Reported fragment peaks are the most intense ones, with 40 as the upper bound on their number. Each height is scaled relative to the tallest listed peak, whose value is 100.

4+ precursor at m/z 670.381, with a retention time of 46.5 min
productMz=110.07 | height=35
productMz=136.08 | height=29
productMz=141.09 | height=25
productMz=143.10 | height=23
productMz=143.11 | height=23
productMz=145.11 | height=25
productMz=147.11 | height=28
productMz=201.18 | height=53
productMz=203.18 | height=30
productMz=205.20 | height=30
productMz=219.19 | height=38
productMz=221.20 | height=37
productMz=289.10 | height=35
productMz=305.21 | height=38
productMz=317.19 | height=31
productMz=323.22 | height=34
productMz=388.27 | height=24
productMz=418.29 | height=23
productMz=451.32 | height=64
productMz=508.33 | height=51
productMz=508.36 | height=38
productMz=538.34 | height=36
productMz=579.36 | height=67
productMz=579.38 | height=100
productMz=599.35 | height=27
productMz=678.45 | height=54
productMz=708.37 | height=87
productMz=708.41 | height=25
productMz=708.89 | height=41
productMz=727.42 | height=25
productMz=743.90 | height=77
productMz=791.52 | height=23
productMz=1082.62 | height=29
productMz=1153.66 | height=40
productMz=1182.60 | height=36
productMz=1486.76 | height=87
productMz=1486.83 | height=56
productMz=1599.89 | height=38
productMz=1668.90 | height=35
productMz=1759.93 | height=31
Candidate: [+304.2054]-SK[+304.2054]EEAFDAIC[+57.0215]QLVAGK[+304.2054]
Confidence: 99%
Chemical formula: C97[13C]21H196N29[15N]3O35S | Calculated monoisotopic mass: 2677.4877 Da | Share of listed intensity explained: 36% | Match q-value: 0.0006 | Protein: Tubulin polymerization-promoting protein family member 3 (TPPP3, A0ABI7W862) | Protein positions: 91-106 | Precursor neutral mass: 2677.495 Da
Annotation:
productMz=110.07 | height=35 | label=none
productMz=136.08 | height=29 | label=none
productMz=141.09 | height=25 | label=none
productMz=143.10 | height=23 | label=none
productMz=143.11 | height=23 | label=none
productMz=145.11 | height=25 | label=none
productMz=147.11 | height=28 | label=none
productMz=201.18 | height=53 | label=none
productMz=203.18 | height=30 | label=none
productMz=205.20 | height=30 | label=none
productMz=219.19 | height=38 | label=none
productMz=221.20 | height=37 | label=none
productMz=289.10 | height=35 | label=none
productMz=305.21 | height=38 | label=none
productMz=317.19 | height=31 | label=none
productMz=323.22 | height=34 | label=none
productMz=388.27 | height=24 | label=none
productMz=418.29 | height=23 | label=none
productMz=451.32 | height=64 | label=y1
productMz=508.33 | height=51 | label=y2
productMz=508.36 | height=38 | label=none
productMz=538.34 | height=36 | label=none
productMz=579.36 | height=67 | label=none
productMz=579.38 | height=100 | label=y3
productMz=599.35 | height=27 | label=none
productMz=678.45 | height=54 | label=y4
productMz=708.37 | height=87 | label=b7(2+)
productMz=708.41 | height=25 | label=none
productMz=708.89 | height=41 | label=none
productMz=727.42 | height=25 | label=none
productMz=743.90 | height=77 | label=b8(2+)
productMz=791.52 | height=23 | label=y5
productMz=1082.62 | height=29 | label=b4
productMz=1153.66 | height=40 | label=b5
productMz=1182.60 | height=36 | label=none
productMz=1486.76 | height=87 | label=none
productMz=1486.83 | height=56 | label=none
productMz=1599.89 | height=38 | label=b9
productMz=1668.90 | height=35 | label=none
productMz=1759.93 | height=31 | label=b10

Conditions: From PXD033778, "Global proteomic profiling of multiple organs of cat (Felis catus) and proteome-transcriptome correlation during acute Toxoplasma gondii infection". Source species: Felis catus. Sample conditions: time: 7 days post-infection. Enzymatic digestion was performed using trypsin. The peptides were measured on TripleTOF 5600.